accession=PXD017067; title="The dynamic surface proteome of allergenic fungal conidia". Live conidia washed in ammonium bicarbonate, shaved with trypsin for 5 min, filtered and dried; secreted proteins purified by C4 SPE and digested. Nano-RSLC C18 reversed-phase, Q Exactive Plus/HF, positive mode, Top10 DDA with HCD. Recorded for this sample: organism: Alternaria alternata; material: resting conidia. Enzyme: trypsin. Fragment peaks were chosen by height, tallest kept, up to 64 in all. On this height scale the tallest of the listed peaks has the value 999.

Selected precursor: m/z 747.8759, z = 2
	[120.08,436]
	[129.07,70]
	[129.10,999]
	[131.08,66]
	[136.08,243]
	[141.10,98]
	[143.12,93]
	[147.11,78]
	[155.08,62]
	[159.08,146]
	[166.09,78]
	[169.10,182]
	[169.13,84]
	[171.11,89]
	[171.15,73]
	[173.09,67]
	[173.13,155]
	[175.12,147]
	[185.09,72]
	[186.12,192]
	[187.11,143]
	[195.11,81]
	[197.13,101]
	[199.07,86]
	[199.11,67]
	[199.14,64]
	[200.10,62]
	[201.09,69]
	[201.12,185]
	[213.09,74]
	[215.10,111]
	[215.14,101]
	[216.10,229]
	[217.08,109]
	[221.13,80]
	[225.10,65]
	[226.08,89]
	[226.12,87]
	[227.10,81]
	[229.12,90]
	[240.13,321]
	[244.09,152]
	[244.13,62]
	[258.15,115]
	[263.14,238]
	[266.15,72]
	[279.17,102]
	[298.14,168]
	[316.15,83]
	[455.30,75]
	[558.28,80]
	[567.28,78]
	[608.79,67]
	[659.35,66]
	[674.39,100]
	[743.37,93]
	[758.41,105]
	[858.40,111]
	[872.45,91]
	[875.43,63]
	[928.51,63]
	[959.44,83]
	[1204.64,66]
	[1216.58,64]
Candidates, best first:
  GTVSEKGVNTNEIF 0.99
Chemical formula: C64H103N17O24
Error: +0.7 ppm
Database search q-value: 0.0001
Specificity: one end was not made by the enzyme
Residues the ladder does not order: G1-T2, S4-V8, T10-E12
Fragment assignments: 120.08 Imm-F, 240.13 b3-H2O, 298.14 int(VSE-H2O), 159.08 b2, 258.15 b3, 758.41 b8, 279.17 y2, 872.45 b9, 316.15 int(VSE), 166.09 y1, 567.28 y10-NH3++, 608.79 b12++, 131.08 a2, 1216.58 b12, 875.43 y8-H2O